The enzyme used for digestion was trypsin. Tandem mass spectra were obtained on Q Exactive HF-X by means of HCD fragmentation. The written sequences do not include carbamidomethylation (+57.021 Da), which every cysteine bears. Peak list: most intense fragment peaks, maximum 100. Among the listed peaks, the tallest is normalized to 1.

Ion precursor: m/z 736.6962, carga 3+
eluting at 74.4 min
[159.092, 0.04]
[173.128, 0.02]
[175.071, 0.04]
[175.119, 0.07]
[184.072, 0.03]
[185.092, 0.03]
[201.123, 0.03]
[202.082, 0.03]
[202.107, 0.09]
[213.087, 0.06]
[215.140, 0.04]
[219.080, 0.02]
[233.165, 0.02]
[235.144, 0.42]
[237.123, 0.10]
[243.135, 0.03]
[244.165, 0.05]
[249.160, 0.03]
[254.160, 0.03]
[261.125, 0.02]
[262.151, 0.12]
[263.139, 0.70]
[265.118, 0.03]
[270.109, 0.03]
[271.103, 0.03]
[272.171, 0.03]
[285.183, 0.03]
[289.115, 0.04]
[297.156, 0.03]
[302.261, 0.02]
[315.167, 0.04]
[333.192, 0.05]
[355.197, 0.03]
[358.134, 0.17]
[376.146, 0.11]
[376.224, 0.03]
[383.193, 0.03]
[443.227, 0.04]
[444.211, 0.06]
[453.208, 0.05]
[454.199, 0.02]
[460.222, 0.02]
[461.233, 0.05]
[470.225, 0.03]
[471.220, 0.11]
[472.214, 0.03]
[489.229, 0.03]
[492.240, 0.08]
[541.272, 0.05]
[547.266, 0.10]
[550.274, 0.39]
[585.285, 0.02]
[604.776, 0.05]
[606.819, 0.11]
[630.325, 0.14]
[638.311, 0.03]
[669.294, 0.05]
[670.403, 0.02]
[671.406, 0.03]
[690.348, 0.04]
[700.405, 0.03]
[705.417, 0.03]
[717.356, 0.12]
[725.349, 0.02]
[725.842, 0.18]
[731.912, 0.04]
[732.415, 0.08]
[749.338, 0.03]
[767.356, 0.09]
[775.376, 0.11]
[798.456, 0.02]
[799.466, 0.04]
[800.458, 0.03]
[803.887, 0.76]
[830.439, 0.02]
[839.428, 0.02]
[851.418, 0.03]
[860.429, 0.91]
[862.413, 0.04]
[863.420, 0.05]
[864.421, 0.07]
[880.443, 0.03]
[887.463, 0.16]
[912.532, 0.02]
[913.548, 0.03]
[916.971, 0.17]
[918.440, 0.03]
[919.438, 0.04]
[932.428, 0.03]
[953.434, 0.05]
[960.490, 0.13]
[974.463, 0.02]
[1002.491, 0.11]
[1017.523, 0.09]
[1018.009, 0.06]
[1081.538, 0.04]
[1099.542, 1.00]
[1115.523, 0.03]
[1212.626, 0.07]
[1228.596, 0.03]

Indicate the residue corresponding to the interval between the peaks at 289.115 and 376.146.
The residue mass of serine (S) is 87.032, which matches the gap of 87.031.

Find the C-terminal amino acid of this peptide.
R, arginine.

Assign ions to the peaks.
175.119 = y1 +R, 262.151 = y2 +S, 492.240 = y4 +TE, 547.266 = y10^2, 604.776 = y11^2 +D, 669.294 = y12^2 +E, 725.842 = y13^2 +L, 775.376 = y14^2 +V, 803.887 = y15^2 +G, 860.429 = y16^2 +L, 916.971 = y17^2 +I, 960.490 = y18^2 +S, 175.071 = b2 +SS, 289.115 = b3 +N, 376.146 = b4 +S, 489.229 = b5 +I, 851.418 = y16-H2O^2, 271.103 = b3-H2O, 358.134 = b4-H2O, 471.220 = b5-H2O, 585.285 = b6-NH3, 461.233 = a5, 297.156 = internal NSI-H2O, 315.167 = internal NSI

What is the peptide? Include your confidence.
SSNSILGVLEDVSSRGDTESR
Match probability: 99%
Could also be: -

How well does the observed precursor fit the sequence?
Calculated m/z: 736.6961; error: +0.1 ppm.